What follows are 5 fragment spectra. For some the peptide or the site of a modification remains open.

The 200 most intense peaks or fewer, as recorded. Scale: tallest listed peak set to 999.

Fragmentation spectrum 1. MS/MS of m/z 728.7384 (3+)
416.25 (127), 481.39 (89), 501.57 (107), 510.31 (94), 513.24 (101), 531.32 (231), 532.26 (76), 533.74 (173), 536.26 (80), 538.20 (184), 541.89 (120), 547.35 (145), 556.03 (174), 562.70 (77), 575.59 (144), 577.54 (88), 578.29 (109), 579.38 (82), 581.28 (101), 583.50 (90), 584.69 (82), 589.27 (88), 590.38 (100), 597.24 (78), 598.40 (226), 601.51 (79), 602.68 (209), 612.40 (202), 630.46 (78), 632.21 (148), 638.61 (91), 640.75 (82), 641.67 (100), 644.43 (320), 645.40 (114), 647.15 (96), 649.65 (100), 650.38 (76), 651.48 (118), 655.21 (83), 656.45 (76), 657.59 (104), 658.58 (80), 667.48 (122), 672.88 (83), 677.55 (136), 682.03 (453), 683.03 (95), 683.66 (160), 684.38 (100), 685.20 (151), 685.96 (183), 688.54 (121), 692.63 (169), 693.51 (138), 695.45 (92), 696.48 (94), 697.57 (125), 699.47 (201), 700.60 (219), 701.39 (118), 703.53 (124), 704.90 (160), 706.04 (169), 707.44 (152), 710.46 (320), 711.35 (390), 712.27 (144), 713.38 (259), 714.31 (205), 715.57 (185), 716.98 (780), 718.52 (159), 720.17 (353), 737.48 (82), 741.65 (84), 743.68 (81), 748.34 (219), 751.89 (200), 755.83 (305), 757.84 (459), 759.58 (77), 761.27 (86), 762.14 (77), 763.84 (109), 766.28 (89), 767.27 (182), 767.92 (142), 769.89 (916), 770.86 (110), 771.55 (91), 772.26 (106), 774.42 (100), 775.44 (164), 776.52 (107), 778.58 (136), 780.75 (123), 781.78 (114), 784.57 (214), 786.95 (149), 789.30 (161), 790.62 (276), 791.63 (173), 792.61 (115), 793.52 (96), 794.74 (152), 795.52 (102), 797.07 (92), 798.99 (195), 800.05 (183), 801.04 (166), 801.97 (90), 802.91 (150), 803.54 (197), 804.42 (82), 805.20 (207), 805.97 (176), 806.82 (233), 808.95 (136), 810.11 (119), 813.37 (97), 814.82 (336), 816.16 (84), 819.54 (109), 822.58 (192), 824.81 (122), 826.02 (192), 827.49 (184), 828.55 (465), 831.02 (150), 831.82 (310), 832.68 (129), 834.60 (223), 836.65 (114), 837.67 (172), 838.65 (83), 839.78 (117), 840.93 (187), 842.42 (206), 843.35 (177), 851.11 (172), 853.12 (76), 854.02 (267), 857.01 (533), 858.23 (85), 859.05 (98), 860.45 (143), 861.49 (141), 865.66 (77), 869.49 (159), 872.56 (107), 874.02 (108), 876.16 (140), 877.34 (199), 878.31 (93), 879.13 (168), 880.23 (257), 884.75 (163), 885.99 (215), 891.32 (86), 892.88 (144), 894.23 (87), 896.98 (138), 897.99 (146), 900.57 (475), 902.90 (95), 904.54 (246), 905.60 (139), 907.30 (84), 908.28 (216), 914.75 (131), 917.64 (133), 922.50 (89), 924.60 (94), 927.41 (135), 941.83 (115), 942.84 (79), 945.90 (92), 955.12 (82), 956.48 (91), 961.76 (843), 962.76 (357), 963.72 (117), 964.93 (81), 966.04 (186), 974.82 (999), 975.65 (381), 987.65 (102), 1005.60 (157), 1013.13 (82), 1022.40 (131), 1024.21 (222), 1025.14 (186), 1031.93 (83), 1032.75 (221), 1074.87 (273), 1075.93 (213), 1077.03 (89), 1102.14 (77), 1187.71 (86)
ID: HVGNKTEC[+57.0215]ALLGFLLDLKR
Match confidence: probable, 95%
Peak identities: y5 at 644.43, y5 M+1 at 645.40, y17³⁺ at 650.38, y6 at 757.84, y8 at 961.76, y8 M+1 at 962.76, y17²⁺ at 974.82, y9 at 1074.87, y9 M+1 at 1075.93

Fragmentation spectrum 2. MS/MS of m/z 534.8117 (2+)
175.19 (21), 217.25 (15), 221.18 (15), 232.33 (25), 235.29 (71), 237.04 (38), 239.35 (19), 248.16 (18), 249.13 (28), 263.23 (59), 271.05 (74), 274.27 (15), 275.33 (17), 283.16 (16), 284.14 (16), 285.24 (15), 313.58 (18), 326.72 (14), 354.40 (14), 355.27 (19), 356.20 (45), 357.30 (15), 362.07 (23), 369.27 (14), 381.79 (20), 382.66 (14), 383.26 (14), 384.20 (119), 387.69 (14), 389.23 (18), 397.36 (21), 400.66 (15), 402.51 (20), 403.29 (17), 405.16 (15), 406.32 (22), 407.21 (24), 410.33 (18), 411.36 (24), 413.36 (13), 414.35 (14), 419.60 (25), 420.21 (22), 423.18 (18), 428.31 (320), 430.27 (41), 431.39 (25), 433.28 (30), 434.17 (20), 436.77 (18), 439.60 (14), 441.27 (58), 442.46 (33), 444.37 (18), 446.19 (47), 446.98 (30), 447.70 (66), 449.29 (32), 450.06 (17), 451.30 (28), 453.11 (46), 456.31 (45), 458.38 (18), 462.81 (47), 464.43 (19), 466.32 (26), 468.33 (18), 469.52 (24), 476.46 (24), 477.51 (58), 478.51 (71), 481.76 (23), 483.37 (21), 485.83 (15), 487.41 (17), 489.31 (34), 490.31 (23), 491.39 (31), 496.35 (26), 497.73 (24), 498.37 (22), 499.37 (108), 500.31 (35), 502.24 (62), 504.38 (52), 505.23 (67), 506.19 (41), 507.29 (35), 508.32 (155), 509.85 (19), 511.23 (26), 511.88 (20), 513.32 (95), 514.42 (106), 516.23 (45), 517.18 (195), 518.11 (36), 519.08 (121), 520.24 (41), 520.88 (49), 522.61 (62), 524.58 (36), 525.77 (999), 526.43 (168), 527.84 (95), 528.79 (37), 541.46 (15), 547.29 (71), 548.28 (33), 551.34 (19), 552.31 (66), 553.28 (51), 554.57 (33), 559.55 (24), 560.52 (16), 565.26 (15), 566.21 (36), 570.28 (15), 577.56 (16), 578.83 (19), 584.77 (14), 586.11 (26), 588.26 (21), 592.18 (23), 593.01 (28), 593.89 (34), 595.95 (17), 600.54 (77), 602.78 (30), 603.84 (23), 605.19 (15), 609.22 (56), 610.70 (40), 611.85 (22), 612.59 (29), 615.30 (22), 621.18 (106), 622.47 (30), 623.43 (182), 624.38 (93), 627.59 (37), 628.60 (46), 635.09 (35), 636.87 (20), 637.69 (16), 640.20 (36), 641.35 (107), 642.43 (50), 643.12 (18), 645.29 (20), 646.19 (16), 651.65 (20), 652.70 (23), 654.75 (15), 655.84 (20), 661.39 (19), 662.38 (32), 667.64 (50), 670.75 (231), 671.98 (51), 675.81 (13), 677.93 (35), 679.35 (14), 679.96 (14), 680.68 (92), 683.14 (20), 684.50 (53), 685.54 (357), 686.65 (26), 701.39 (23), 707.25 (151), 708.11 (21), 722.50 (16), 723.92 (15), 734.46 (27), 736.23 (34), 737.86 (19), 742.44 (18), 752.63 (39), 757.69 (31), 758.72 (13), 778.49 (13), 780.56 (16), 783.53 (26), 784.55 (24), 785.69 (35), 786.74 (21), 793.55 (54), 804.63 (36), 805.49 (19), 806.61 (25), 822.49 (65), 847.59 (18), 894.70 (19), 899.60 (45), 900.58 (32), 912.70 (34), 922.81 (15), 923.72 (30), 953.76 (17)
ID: [+42.0106]-GINGVSPKVR
Match confidence: probable, 90%
Peak identities: y1 at 175.19, b4 at 384.20, b5 at 483.37, y4 at 499.37, y4 M+1 at 500.31, parent-H2O²⁺ at 525.77, y6 at 685.54, y6 M+1 at 686.65

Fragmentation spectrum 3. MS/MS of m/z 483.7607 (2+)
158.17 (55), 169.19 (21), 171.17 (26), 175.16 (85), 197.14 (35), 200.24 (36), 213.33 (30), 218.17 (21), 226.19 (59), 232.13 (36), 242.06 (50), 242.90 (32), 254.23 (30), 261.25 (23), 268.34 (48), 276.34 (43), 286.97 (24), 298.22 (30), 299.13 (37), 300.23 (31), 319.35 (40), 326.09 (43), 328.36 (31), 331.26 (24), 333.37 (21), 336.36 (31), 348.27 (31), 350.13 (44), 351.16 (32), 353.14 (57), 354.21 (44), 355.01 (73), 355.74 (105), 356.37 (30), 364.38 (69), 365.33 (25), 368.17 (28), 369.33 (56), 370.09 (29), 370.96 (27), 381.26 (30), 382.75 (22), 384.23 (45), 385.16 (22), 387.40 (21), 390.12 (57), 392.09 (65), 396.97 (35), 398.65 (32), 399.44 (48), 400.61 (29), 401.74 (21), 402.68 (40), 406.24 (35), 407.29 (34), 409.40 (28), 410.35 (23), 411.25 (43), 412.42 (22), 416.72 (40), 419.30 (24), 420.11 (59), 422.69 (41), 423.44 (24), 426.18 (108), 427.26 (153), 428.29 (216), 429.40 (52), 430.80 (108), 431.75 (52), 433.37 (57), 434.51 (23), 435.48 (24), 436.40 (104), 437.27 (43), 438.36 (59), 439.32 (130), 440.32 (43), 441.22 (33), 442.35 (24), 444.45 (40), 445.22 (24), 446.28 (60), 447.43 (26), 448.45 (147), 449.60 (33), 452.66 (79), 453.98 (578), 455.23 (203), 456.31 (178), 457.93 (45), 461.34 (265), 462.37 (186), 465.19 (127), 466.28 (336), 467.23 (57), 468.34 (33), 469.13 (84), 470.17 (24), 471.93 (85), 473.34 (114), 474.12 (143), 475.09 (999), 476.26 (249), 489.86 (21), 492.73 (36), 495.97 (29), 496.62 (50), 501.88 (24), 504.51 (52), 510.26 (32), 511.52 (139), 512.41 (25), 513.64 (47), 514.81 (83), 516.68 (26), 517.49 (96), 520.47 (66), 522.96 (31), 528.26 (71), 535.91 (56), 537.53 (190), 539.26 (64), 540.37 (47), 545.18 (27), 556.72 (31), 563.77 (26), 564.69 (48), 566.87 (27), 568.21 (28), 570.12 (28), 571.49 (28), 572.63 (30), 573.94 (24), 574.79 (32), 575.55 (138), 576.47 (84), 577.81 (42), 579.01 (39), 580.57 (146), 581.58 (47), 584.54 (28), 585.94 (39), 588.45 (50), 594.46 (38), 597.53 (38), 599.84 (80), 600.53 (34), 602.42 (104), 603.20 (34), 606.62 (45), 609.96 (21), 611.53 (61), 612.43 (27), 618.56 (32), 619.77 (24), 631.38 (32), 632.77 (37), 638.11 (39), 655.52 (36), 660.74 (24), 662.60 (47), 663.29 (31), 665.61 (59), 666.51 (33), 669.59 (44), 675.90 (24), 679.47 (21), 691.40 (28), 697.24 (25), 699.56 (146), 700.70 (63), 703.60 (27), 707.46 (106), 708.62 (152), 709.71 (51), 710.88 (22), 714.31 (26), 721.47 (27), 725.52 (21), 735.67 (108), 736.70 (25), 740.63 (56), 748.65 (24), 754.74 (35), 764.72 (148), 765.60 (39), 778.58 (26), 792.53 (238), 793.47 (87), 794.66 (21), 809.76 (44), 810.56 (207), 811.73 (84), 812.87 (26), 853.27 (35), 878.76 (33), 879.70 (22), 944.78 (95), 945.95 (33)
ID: unidentified

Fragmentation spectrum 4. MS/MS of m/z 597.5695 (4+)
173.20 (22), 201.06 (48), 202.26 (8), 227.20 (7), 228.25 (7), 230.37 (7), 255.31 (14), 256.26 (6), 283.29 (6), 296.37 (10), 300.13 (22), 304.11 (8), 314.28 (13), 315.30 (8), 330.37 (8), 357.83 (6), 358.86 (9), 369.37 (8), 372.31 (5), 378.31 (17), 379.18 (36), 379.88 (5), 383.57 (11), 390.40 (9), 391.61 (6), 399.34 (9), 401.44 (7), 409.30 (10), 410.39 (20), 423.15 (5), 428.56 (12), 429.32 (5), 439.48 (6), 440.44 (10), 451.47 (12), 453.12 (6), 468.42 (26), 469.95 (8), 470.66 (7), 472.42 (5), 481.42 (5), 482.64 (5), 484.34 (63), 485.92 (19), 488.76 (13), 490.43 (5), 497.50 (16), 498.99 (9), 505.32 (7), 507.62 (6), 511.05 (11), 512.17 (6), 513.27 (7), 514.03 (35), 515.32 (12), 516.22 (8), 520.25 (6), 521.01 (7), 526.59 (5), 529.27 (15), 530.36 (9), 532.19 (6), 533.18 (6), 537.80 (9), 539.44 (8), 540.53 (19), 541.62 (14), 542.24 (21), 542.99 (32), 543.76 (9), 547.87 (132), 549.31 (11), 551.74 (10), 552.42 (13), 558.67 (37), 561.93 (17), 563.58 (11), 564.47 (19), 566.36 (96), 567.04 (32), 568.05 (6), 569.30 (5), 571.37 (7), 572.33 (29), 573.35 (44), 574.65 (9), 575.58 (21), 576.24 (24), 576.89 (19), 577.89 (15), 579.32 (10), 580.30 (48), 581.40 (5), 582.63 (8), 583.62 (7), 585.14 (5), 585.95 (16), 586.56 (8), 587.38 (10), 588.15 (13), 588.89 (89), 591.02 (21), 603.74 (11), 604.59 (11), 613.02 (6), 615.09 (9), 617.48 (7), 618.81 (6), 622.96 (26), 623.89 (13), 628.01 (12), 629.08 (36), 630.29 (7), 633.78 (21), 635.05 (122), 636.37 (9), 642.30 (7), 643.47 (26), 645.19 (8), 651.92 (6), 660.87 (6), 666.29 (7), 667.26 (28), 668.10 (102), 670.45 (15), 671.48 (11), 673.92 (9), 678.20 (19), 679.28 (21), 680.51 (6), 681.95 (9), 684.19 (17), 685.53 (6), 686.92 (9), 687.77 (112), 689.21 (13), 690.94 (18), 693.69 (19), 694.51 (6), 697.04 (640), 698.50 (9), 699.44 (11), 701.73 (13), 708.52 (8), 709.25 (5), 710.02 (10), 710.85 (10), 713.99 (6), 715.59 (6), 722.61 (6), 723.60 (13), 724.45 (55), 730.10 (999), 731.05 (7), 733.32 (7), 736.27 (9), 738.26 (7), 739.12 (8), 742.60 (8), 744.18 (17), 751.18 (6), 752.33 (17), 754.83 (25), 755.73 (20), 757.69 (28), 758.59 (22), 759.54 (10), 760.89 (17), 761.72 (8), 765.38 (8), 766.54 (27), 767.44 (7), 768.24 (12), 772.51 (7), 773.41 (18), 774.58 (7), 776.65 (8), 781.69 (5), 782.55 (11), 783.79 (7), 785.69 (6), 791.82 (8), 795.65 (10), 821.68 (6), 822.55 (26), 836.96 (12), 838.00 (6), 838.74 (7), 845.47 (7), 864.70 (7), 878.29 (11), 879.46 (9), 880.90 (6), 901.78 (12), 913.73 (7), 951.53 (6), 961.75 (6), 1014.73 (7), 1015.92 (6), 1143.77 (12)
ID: unknown

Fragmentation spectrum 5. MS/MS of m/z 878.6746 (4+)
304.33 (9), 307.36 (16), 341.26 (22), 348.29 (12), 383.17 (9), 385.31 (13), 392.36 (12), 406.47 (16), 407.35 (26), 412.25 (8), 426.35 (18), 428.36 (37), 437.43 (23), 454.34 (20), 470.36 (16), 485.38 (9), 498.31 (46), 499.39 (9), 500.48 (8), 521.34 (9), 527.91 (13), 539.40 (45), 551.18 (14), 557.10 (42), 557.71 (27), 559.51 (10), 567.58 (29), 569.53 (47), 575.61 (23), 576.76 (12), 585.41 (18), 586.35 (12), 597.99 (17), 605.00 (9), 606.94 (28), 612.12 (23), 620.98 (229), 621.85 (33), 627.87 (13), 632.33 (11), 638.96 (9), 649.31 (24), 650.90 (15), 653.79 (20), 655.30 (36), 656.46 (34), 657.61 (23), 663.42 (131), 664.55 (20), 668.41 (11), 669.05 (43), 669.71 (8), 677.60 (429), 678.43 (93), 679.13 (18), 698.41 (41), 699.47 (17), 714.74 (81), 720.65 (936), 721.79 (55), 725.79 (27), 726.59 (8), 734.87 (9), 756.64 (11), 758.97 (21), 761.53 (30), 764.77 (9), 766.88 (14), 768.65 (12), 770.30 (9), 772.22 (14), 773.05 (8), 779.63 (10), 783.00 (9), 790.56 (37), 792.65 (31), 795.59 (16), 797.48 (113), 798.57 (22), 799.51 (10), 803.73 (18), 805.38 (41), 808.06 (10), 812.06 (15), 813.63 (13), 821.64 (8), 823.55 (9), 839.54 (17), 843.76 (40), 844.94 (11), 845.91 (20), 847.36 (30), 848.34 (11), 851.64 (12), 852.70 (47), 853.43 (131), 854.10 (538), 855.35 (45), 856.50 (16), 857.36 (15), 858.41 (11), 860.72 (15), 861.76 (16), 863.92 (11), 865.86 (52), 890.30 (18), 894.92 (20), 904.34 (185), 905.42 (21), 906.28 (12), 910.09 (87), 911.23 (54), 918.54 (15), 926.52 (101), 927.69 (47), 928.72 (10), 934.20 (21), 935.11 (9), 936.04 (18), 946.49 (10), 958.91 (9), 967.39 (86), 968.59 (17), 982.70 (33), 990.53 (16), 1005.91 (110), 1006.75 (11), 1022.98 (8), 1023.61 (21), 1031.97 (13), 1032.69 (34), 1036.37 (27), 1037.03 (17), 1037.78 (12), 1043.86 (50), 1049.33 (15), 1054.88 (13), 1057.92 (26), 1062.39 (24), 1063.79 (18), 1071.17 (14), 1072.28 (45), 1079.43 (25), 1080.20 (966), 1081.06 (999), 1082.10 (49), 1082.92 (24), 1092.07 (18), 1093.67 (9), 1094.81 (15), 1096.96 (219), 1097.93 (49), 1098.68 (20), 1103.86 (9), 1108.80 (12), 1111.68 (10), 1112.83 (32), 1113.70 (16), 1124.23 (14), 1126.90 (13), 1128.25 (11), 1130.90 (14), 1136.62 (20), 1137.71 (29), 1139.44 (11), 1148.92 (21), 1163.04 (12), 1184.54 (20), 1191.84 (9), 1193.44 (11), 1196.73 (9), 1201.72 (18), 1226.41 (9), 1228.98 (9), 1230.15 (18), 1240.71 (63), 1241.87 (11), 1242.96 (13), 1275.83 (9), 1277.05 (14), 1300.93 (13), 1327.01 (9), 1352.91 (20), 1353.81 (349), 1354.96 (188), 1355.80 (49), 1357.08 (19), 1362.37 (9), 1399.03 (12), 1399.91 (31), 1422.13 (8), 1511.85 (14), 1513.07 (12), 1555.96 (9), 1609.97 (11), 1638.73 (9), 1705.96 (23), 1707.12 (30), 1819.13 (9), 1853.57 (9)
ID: no confident match

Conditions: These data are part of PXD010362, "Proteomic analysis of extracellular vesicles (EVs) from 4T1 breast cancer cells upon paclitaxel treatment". Taxon: Mus musculus. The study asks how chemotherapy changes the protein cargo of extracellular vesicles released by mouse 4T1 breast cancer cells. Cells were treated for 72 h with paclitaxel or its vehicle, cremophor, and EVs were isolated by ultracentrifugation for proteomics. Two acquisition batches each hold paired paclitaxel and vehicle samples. Tandem mass spectra were obtained on LTQ Orbitrap Elite. Fragment m/z values are accurate only to about 0.5.